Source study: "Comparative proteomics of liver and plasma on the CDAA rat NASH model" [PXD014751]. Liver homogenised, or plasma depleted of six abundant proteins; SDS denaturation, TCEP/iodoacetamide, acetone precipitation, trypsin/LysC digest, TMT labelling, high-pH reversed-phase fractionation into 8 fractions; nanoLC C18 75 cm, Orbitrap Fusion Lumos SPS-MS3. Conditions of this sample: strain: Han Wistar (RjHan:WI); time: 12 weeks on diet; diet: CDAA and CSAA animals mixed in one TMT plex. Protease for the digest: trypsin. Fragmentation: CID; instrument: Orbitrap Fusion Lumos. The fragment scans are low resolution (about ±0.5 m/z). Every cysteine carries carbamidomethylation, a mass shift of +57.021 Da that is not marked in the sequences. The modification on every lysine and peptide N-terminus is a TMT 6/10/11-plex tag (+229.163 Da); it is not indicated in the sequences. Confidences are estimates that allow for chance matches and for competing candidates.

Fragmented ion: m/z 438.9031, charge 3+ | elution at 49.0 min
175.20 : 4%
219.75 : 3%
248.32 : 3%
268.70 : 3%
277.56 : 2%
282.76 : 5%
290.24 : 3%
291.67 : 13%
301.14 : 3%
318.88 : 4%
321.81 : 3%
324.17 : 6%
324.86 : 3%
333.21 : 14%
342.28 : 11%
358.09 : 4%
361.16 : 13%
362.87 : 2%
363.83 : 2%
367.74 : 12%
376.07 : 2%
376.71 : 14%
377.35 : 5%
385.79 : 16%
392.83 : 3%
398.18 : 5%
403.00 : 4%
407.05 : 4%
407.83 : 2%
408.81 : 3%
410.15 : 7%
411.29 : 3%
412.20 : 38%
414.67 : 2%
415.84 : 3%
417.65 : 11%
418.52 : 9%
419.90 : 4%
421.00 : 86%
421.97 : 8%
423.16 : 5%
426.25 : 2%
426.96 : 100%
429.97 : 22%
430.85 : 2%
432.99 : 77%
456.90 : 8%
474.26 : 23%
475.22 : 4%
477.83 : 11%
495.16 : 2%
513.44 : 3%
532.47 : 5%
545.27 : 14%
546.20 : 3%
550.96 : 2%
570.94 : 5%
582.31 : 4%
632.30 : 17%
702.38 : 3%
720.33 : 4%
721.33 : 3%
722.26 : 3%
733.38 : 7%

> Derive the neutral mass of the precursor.
1313.687 Da, from (m/z − 1.00728) × 3.

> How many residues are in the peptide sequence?
Number of residues: 11.

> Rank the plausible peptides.
* AHGSTSALADR: 99%

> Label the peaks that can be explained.
291.67 (b4++), 301.14 (b1), 342.28 (b5++), 361.16 (y3), 376.71 (b6-H2O++), 385.79 (b6++), 412.20 (b7-H2O++), 421.00 (b7++), 432.99 (prec-H2O+++), 474.26 (y4), 475.22 (y4 13C), 477.83 (b8++), 545.27 (y5), 546.20 (y5 13C), 582.31 (b4), 632.30 (y6), 733.38 (y7)

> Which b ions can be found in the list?
b1, b4, b5, b6, b7 and b8.

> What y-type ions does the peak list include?
y3, y4, y5, y6 and y7.

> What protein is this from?
Cathepsin Z (Ctsz, Q9R1T3), residues 96 to 106.